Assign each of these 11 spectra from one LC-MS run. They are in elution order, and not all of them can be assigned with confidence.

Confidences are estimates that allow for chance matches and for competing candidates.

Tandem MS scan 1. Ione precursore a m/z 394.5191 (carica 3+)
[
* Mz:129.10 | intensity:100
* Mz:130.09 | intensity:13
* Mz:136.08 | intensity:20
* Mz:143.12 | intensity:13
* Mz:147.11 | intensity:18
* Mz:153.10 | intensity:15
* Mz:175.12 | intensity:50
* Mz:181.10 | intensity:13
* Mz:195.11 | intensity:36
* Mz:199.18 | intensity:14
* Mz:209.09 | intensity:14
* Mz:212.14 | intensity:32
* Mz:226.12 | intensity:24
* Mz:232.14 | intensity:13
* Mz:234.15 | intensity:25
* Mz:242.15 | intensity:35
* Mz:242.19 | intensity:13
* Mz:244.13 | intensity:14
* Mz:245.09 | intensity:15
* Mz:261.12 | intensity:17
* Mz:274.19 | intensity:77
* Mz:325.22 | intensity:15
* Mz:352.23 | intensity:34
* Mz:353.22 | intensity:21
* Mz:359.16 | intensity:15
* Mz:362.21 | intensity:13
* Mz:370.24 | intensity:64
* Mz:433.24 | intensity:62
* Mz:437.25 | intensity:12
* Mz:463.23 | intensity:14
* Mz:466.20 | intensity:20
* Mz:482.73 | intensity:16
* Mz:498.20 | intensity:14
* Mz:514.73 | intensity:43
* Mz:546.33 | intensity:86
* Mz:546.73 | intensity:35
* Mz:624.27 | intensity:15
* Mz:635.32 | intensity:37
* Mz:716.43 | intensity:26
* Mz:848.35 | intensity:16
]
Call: DKDSTDT[-18.0106]YVR, 50%; else DKDSTD[-18.0106]TYVR, 25%; else DKDST[-18.0106]DTYVR, 10%
Same sequence; the site is what is uncertain.
Peak annotations for the leading candidate: 175.12 y1; 274.19 y2; 437.25 y3; 635.32 y5; 244.13 b2; 359.16 b3; 226.12 b2-H2O; 136.08 immonium Y

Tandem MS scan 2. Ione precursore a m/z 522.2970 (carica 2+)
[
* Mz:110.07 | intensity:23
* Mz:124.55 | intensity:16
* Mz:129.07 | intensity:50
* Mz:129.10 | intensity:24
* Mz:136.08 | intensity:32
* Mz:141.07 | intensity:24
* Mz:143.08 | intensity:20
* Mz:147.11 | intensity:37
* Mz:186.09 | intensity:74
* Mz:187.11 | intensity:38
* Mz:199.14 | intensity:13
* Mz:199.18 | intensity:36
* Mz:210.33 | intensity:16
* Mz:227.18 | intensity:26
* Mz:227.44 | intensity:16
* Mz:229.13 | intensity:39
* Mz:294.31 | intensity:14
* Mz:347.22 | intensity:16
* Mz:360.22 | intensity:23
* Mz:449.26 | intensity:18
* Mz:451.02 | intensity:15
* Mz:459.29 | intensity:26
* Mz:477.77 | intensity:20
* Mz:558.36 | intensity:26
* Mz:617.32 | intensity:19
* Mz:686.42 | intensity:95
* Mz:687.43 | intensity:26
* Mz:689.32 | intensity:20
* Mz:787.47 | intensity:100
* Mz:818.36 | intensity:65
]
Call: AGGATGAVVGGVK, 99%
Mods: none | Calculated monoisotopic mass: 1042.5771 Da | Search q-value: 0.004
Peak annotations: 147.11 y1; 360.22 y4; 459.29 y5; 558.36 y6; 686.42 y8; 787.47 y9; 129.07 b2; 186.09 b3; 129.10 y1-H2O; 449.26 y11-H2O^2+; 477.77 y12-H2O^2+

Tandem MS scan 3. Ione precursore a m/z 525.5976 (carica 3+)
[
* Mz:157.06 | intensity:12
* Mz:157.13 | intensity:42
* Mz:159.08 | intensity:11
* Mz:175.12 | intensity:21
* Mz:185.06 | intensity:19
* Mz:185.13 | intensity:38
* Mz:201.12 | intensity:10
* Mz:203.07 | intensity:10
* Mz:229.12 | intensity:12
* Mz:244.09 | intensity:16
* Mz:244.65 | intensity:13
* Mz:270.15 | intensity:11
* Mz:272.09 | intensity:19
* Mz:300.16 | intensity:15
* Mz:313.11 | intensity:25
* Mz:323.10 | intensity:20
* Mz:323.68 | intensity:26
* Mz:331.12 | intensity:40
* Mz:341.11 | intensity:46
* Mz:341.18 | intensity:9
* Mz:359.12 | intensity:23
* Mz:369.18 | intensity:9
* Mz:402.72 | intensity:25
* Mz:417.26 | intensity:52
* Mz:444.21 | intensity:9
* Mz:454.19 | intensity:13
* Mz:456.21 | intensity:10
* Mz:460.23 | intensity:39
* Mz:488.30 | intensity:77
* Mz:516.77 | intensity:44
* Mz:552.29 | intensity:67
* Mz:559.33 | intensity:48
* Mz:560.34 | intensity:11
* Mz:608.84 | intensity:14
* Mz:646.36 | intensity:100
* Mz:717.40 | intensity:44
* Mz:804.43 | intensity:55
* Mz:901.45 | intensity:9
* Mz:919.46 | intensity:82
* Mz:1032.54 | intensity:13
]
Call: SDSS[-18.0106]LALDSASAAGGKR, 30%; else SDS[-18.0106]SLALDSASAAGGKR, 20%; else S[-18.0106]DSSLALDSASAAGGKR, 20%; else SD[-18.0106]SSLALDSASAAGGKR, 20%
Same sequence; the site is what is uncertain.
Peak annotations for the leading candidate: 175.12 y1; 417.26 y4; 488.30 y5; 244.65 y5^2+; 559.33 y6; 646.36 y7; 323.68 y7^2+; 717.40 y8; 804.43 y9; 402.72 y9^2+; 919.46 y10; 460.23 y10^2+; 1032.54 y11; 516.77 y11^2+; 552.29 y12^2+; 608.84 y13^2+; 203.07 b2; 359.12 b4; 901.45 y10-H2O; 185.06 b2-H2O; 272.09 b3-H2O; 341.11 b4-H2O; 454.19 b5-H2O; 331.12 a4; 157.06 internal SS[-18.0106]; 157.13 internal LA-CO; 159.08 internal SA; 185.13 internal LA; 201.12 internal LD-CO; 229.12 internal LD; 270.15 internal SS[-18.0106]L; 300.16 internal ALD; 341.18 internal SS[-18.0106]LA

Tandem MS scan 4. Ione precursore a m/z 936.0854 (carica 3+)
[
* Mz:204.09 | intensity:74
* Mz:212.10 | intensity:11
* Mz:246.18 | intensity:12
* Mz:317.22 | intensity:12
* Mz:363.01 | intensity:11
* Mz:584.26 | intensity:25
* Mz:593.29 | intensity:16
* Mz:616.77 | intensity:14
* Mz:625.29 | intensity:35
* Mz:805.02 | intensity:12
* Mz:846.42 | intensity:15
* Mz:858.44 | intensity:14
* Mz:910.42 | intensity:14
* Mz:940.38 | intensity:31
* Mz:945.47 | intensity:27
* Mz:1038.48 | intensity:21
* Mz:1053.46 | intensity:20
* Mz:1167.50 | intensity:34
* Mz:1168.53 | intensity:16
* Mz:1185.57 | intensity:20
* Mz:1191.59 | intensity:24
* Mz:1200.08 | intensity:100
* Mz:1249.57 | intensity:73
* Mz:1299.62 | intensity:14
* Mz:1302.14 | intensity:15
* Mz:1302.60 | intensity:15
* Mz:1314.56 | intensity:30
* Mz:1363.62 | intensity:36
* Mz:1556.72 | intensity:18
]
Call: TDGVHSNDNINFQNPNQETM[+15.9949]SEAVK via the M+1 peak, 90%
Mods: oxidation on M20 | Calculated monoisotopic mass: 2804.2308 Da | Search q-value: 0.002
Peak annotations: 246.18 y2; 317.22 y3; 910.42 y8; 1038.48 y9; 1249.57 y11; 625.29 y11^2+; 1363.62 y12; 940.38 b9; 1053.46 b10; 1167.50 b11; 584.26 b11^2+; 1314.56 b12; 846.42 y8-CH4SO; 1185.57 y11-CH4SO; 593.29 y11-CH4SO^2+; 616.77 y11-NH3^2+; 1299.62 y12-CH4SO; 212.10 internal NP

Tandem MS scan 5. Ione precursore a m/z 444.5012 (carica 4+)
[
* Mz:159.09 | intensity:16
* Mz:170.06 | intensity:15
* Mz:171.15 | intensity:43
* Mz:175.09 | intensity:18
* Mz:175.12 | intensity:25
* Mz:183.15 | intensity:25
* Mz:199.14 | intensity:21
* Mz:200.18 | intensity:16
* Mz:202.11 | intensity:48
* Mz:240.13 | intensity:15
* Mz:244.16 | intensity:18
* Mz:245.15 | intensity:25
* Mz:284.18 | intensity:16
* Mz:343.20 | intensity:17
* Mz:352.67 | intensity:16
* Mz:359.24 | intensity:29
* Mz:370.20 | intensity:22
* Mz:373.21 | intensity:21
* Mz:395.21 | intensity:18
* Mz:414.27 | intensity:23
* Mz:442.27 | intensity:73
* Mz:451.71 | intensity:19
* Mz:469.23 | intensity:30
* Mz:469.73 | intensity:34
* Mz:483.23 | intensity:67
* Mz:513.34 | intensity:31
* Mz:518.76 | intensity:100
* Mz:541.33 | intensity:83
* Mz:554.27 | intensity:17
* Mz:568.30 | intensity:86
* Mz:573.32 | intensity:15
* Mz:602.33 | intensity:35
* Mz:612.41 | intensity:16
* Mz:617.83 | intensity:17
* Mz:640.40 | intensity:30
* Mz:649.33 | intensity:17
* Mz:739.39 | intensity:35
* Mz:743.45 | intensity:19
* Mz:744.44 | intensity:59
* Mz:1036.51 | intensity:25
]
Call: KVDVVVVVSE[-18.0106]HQDIAR, 45%; else KVDVVVVVS[-18.0106]EHQDIAR, 45%
Same sequence; the site is what is uncertain.
Peak annotations for the leading candidate: 175.12 y1; 359.24 y3; 602.33 y5; 739.39 y6; 370.20 y6^2+; 469.23 y8^2+; 1036.51 y9; 518.76 y9^2+; 568.30 y10^2+; 617.83 y11^2+; 343.20 b3; 442.27 b4; 541.33 b5; 640.40 b6; 200.18 a2; 414.27 a4; 513.34 a5; 612.41 a6; 171.15 internal VV-CO; 199.14 internal VV

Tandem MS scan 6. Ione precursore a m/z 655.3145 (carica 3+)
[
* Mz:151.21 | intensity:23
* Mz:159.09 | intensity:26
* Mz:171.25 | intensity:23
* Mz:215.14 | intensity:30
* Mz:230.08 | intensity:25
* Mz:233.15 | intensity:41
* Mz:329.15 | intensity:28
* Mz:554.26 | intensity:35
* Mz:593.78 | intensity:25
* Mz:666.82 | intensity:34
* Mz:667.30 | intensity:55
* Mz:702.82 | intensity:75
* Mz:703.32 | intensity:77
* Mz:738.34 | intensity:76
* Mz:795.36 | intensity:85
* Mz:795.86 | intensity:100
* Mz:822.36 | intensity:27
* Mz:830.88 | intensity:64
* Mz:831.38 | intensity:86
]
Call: DNVVHAAHVAGDM[+15.9949]AANAALT, 90%
Mods: oxidation on M13 | Calculated monoisotopic mass: 1962.9218 Da | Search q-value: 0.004
Peak annotations: 233.15 y2; 230.08 b2; 329.15 b3; 593.78 b12^2+; 667.30 b13^2+; 702.82 b14^2+; 738.34 b15^2+; 795.36 b16^2+; 830.88 b17^2+; 215.14 y2-H2O; 822.36 b17-NH3^2+; 703.32 b14^2+ isotope; 795.86 b16^2+ isotope; 831.38 b17^2+ isotope

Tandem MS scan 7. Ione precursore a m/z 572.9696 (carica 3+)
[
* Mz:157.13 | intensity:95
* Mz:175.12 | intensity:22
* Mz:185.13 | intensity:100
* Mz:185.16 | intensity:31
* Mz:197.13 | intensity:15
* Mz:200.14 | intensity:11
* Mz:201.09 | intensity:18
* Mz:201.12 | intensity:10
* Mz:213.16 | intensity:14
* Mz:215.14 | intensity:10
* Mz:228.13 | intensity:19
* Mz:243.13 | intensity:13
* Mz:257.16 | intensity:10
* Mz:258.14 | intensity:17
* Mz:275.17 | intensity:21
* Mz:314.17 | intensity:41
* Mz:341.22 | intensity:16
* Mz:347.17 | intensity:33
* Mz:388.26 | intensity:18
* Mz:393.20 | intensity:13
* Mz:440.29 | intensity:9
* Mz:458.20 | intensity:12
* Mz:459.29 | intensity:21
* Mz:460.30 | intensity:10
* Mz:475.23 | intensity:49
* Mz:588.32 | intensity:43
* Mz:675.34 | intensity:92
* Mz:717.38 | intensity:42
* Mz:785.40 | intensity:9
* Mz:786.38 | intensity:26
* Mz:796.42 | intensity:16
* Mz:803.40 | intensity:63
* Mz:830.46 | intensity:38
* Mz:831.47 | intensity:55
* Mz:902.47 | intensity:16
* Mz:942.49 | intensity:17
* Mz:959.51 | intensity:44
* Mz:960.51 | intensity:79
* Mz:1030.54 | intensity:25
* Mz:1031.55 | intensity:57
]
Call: IVQVESSAVQSLQGDR via the M+1 peak, 99%
Mods: none | Calculated monoisotopic mass: 1714.8850 Da | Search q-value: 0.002
Peak annotations: 175.12 y1; 347.17 y3; 475.23 y4; 675.34 y6; 803.40 y7; 902.47 y8; 213.16 b2; 341.22 b3; 440.29 b4; 458.20 y4-NH3; 785.40 y7-H2O; 786.38 y7-NH3; 393.20 y7-H2O^2+; 796.42 b8-H2O; 185.16 a2; 258.14 internal SAV

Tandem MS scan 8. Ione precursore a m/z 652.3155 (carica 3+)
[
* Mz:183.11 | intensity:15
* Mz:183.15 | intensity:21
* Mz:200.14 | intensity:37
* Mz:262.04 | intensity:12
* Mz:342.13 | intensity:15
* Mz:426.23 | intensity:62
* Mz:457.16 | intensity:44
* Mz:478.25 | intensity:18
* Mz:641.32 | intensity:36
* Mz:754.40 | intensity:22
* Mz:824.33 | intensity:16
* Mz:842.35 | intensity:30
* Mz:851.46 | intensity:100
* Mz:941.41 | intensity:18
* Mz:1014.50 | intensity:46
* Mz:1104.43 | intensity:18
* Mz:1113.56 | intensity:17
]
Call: QVPDEDSAVYPIYTTEK, 90%
Mods: none | Calculated monoisotopic mass: 1953.9208 Da | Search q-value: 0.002
Peak annotations: 478.25 y4; 641.32 y5; 754.40 y6; 851.46 y7; 426.23 y7^2+; 1014.50 y8; 842.35 b8; 941.41 b9; 824.33 b8-H2O; 200.14 a2; 342.13 internal PDE; 457.16 internal PDED

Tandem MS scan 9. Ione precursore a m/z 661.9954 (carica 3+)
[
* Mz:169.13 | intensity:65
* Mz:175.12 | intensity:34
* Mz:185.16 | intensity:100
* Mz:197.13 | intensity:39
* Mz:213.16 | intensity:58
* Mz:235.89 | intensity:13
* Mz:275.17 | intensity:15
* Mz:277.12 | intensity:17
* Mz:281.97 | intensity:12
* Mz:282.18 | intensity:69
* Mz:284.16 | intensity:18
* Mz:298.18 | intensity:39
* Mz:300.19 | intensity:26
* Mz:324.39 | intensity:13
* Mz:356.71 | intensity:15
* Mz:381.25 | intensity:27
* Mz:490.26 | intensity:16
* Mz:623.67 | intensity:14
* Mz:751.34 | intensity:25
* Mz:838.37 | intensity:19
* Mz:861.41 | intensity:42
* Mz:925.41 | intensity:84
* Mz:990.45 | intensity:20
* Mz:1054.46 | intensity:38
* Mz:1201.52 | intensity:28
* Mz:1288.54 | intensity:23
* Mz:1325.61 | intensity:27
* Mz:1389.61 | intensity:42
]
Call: VISVPVTSFESSNM[+15.9949]ESVR, 99%
Mods: oxidation on M14 | Calculated monoisotopic mass: 1982.9619 Da | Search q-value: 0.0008
Peak annotations: 175.12 y1; 490.26 y4; 751.34 y6; 838.37 y7; 925.41 y8; 1054.46 y9; 1201.52 y10; 1288.54 y11; 1389.61 y12; 213.16 b2; 300.19 b3; 861.41 y8-CH4SO; 990.45 y9-CH4SO; 1325.61 y12-CH4SO; 282.18 b3-H2O; 381.25 b4-H2O; 185.16 a2; 169.13 internal VP-CO; 197.13 internal VP; 277.12 internal FE; 284.16 internal SVP; 298.18 internal PVT

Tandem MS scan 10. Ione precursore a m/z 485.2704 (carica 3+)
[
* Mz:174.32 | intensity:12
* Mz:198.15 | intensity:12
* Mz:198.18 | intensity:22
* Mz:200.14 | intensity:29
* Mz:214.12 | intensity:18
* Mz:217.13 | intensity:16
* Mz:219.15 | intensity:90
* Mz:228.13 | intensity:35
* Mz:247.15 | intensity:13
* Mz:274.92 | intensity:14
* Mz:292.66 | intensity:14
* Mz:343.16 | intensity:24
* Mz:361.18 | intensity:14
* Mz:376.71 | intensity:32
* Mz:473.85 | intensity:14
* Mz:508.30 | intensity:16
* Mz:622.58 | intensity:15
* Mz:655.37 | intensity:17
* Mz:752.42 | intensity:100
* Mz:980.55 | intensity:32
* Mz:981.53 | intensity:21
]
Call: FVNIDLPFVRPH, 99%
Mods: none | Calculated monoisotopic mass: 1452.7878 Da | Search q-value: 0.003
Peak annotations: 508.30 y4; 655.37 y5; 752.42 y6; 376.71 y6^2+; 980.55 y8; 247.15 b2; 361.18 b3; 219.15 a2; 200.14 internal NI-CO; 214.12 internal VN; 228.13 internal NI; 343.16 internal NID

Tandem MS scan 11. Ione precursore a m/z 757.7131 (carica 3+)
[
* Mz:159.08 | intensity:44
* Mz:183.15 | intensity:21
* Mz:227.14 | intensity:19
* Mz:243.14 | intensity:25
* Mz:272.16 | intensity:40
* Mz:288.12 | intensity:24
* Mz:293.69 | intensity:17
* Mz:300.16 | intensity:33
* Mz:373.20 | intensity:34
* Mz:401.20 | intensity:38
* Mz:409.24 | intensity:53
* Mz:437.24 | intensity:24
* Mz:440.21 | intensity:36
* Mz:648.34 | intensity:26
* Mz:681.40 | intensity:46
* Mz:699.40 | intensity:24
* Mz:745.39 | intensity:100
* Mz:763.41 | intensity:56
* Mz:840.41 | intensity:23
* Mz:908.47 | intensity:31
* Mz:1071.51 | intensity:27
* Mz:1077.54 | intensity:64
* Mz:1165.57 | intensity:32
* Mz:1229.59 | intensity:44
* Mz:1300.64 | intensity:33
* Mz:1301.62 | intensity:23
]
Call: SALEGLTGELAGTYYPLT[-18.0106]GM[+15.9949]TK, 20%; else SALEGLTGELAGTYYPLTGM[+15.9949]T[-18.0106]K, 20%
Same sequence; the site is what is uncertain.
Peak annotations for the leading candidate: 648.34 y6; 745.39 y7; 373.20 y7^2+; 908.47 y8; 1071.51 y9; 1229.59 y11; 1300.64 y12; 159.08 b2; 272.16 b3; 401.20 b4; 681.40 y7-CH4SO; 440.21 b5-H2O; 840.41 b9-H2O; 243.14 internal LE; 288.12 internal TGE; 300.16 internal LEG

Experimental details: The study covers Ramazzottius varieornatus and Hypsibius exemplaris. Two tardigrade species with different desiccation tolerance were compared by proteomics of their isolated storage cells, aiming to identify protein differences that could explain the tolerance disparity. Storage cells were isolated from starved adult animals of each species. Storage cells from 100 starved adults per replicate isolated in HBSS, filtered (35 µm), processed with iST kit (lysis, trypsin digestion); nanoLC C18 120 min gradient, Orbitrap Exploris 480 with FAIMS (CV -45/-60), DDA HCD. Conditions of this sample: material: storage cells; treatment: starved 48 h. Digestion: trypsin. The spectra come from Orbitrap Exploris 480, and fragmentation was by HCD.